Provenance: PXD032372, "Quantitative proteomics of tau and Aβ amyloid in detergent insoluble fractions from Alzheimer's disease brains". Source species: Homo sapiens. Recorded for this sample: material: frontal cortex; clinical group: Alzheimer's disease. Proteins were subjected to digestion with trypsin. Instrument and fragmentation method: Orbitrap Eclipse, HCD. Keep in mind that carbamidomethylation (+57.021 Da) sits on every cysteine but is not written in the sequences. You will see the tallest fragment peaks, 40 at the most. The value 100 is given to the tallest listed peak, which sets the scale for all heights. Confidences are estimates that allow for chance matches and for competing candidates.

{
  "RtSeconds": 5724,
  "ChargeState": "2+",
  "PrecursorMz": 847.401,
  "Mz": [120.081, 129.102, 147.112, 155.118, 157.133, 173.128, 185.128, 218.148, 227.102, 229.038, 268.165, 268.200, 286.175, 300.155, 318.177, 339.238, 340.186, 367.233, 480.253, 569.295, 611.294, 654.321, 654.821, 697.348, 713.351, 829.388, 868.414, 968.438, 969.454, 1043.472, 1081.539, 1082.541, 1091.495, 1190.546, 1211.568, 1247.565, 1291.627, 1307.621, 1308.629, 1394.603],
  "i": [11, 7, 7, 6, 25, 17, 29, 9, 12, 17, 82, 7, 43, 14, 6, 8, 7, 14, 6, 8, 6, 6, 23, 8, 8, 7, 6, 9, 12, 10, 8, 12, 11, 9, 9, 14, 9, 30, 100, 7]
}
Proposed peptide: IADFGFSNEFTFGNK
How sure: highly likely, 90%
Theoretical neutral mass: 1692.7784 Da
Intensity explained: 21%
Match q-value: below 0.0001
Protein: Serine/threonine-protein kinase MARK2 (MARK2, Q7KZI7)
Residues: 191-205
Protein's organism: Homo sapiens
Observed mass: 1692.787 Da
Order taken from the database: I1-A2, S7-F12, G13-N14
Labelled peaks:
* 120.081 = imm(F)
* 129.102 = y_1-H2O
* 147.112 = y_1
* 157.133 = a_2
* 185.128 = b_2
* 300.155 = b_3
* 318.177 = y_3
* 1043.472 = y_9
* 1190.546 = y_10
* 1247.565 = y_11